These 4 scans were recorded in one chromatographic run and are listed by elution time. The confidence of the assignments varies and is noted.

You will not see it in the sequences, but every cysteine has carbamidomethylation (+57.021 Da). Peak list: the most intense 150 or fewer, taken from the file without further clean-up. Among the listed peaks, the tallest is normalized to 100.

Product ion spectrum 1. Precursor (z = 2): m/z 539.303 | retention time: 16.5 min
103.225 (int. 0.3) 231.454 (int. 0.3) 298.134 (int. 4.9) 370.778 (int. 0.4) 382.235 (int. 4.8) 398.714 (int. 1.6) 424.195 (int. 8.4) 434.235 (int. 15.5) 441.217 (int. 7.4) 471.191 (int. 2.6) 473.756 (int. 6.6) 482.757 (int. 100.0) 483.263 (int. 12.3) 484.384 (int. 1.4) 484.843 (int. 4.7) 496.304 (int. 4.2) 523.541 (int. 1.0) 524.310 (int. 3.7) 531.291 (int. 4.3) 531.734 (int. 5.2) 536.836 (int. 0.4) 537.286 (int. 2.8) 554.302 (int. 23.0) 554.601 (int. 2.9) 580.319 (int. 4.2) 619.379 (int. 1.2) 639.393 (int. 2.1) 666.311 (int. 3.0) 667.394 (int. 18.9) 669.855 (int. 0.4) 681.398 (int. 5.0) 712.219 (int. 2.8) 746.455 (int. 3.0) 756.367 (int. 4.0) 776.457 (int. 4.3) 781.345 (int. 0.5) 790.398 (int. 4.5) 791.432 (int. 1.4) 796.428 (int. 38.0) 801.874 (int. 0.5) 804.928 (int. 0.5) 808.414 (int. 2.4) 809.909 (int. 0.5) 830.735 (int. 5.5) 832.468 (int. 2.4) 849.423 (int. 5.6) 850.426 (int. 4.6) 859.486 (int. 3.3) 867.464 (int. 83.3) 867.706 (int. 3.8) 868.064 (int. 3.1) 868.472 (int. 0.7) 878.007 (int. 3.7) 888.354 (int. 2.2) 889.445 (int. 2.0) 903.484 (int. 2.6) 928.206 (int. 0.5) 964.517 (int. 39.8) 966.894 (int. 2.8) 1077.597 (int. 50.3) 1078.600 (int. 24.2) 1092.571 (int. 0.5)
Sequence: LPAEILHER, 0.99
Labelled peaks: 398.714 y6(2+) | 424.195 y3-NH3 | 434.235 y7(2+) | 441.217 y3 | 473.756 y8-H2O(2+) | 482.757 y8(2+) | 483.263 y8(2+) M+1 | 524.310 b5 | 554.302 y4 | 619.379 b6-H2O | 667.394 y5 | 796.428 y6 | 867.464 y7 | 868.472 y7 M+1 | 903.484 b8 | 964.517 y8 | 1077.597 p | 1078.600 p M+1

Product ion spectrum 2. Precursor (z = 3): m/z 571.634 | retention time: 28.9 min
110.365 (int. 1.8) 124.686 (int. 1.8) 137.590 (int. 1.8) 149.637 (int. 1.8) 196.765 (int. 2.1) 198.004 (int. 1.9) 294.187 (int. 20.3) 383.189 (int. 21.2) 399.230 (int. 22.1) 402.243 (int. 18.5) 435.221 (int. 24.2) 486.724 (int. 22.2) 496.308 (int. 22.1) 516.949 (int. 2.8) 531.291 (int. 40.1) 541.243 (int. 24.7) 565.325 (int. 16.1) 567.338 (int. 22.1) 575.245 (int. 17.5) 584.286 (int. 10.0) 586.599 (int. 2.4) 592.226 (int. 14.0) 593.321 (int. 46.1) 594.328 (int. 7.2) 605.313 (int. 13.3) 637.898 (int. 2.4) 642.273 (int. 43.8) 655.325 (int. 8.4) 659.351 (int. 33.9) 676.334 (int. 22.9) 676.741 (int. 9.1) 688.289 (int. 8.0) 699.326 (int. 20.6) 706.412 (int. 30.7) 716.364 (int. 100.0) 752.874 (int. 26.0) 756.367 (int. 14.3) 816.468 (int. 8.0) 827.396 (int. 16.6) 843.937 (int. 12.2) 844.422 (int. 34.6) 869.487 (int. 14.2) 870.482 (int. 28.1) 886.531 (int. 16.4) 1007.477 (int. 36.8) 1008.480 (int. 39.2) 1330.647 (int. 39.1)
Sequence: PIPVGELYQGQDIQR, 0.90
Labelled peaks: 383.189 PVGE internal | 399.230 y3-NH3 | 531.291 y4 | 593.321 b6 | 594.328 b6 M+1 | 659.351 y5 | 699.326 y6-NH3 | 706.412 b7 | 716.364 y6 | 827.396 y7-NH3 | 844.422 y7 | 869.487 b8 | 1007.477 y8 | 1008.480 y8 M+1

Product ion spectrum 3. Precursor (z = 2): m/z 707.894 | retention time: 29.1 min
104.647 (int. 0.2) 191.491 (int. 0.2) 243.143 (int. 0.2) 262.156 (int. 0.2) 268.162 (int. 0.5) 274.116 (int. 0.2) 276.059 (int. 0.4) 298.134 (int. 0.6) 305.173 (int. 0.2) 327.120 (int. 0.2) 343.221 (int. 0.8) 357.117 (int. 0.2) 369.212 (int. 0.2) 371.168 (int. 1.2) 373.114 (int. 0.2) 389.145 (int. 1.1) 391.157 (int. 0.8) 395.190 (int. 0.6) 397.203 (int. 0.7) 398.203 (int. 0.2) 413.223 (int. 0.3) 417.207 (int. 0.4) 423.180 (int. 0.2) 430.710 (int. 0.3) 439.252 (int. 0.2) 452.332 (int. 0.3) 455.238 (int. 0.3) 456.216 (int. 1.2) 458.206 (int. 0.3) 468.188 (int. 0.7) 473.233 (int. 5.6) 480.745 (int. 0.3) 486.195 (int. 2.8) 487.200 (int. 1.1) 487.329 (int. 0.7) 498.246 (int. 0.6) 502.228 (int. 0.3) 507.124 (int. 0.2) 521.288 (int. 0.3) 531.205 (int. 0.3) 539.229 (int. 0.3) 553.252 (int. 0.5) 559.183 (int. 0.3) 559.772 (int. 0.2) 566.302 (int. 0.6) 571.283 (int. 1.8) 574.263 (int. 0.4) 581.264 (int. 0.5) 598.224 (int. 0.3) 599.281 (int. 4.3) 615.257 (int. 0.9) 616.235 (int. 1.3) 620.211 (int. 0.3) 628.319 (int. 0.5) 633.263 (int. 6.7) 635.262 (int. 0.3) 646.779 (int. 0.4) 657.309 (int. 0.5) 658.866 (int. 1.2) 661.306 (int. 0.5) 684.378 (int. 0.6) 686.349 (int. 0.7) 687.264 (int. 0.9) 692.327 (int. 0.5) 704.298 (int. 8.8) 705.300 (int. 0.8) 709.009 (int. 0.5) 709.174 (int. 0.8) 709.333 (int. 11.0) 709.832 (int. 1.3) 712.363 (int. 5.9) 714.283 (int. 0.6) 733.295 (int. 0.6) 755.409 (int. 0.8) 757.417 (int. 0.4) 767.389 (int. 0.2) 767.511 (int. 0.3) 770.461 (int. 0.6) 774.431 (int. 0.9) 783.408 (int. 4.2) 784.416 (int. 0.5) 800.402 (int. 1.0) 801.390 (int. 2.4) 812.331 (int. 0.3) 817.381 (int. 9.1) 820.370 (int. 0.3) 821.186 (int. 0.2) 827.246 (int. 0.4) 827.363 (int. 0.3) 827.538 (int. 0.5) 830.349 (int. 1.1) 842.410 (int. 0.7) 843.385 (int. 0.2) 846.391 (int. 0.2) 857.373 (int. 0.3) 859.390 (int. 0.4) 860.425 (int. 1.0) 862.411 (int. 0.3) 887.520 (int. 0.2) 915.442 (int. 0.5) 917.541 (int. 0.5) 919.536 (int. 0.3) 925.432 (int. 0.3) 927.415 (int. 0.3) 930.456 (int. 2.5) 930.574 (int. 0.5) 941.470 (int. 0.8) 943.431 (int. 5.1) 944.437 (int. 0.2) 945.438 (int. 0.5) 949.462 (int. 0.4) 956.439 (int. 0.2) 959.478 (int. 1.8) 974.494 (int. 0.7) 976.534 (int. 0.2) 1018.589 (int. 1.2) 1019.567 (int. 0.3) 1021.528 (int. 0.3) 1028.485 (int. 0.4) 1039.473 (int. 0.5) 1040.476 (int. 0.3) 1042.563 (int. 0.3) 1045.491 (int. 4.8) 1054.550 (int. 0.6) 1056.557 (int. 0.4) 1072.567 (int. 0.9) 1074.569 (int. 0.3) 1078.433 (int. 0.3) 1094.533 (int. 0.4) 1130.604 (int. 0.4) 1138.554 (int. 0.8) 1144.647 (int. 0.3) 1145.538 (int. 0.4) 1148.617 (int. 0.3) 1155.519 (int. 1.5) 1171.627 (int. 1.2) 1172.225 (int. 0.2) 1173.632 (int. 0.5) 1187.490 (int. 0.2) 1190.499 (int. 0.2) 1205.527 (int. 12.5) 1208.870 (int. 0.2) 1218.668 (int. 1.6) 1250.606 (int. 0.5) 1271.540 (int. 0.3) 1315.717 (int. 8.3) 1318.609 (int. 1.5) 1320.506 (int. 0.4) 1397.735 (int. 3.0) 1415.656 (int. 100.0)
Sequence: VPAETFNTVIVPK, 0.90
Labelled peaks: 268.162 b3 | 369.212 a4 | 397.203 b4 | 398.203 b4 M+1 | 843.385 b8-NH3 | 917.541 y8 | 941.470 b9-H2O | 959.478 b9 | 1018.589 y9 | 1054.550 b10-H2O | 1072.567 b10 | 1130.604 y10-NH3 | 1171.627 b11 | 1218.668 y11 | 1315.717 y12

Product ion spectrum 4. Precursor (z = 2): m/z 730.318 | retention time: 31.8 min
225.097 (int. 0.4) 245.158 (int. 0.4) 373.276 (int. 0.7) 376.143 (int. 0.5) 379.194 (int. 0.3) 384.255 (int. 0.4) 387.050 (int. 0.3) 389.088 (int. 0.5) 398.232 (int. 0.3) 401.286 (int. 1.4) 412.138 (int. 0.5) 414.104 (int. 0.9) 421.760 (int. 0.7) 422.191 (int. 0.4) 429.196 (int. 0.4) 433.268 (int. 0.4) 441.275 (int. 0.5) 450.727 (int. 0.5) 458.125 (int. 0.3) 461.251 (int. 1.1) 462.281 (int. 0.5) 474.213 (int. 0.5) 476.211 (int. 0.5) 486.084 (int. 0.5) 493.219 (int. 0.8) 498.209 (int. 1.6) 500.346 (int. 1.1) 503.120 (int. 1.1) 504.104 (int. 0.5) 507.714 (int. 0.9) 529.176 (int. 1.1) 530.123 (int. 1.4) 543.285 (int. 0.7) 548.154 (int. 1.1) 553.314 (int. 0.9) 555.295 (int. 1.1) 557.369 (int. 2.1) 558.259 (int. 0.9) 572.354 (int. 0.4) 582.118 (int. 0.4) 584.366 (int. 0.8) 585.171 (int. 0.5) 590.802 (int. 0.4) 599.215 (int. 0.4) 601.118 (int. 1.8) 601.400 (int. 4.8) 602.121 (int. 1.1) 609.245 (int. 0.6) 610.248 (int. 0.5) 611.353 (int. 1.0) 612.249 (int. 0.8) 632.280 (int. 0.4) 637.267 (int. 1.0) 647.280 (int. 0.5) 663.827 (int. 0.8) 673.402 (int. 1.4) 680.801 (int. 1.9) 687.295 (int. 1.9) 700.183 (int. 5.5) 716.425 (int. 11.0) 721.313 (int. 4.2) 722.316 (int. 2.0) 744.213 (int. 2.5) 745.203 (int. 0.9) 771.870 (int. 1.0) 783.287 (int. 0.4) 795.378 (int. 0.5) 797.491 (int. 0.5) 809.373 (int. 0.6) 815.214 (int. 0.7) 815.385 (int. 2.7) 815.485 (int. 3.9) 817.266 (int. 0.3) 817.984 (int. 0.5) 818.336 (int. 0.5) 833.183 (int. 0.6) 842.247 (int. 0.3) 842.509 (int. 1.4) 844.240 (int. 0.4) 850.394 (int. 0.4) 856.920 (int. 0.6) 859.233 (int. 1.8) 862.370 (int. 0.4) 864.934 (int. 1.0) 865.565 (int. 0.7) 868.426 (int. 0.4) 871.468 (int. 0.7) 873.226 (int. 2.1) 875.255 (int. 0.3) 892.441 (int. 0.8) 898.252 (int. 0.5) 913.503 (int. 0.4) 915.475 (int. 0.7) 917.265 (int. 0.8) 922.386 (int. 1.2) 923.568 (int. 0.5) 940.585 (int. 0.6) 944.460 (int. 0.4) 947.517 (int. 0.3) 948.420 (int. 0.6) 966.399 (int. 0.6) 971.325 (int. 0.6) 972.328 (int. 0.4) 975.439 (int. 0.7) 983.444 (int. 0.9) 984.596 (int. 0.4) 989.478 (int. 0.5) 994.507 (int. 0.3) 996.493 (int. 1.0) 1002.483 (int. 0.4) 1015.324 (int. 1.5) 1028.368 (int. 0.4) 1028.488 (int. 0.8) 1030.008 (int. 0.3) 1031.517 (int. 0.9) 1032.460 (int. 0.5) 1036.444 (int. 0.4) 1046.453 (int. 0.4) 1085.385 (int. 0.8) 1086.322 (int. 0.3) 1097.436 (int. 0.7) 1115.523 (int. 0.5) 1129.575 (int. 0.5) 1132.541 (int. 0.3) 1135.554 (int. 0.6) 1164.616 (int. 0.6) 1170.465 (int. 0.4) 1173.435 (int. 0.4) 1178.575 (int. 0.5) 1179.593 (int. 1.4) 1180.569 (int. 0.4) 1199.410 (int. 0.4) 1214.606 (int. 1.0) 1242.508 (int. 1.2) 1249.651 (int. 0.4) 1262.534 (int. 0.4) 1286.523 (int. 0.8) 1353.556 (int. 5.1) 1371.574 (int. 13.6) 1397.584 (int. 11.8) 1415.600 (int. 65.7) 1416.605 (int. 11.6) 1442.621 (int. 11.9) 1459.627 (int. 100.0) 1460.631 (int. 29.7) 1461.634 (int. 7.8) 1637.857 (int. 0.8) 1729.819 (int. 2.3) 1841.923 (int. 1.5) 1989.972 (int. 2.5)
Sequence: TPYDDVDTVLIR with an iron(III) ion in place of three protons (+52.911 Da) (unlocalised), 0.40
Labelled peaks: 384.255 y3-NH3 | 401.286 y3 | 500.346 y4 | 584.366 y5-NH3 | 601.400 y5 | 716.425 y6 | 721.313 p-H2O(2+) | 744.213 b6 | 797.491 y7-H2O | 815.485 y7 | 859.233 b7 | 966.399 y8-NH3 | 983.444 y8 | 1459.627 p | 1460.631 p M+1 | 1461.634 p M+2

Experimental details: The sample under study is from Periconia digitata. Experimental condition: strain: Y3 (CNCM I-4278); material: mycelium. Protease: trypsin. Tandem mass spectra were obtained on timsTOF Pro.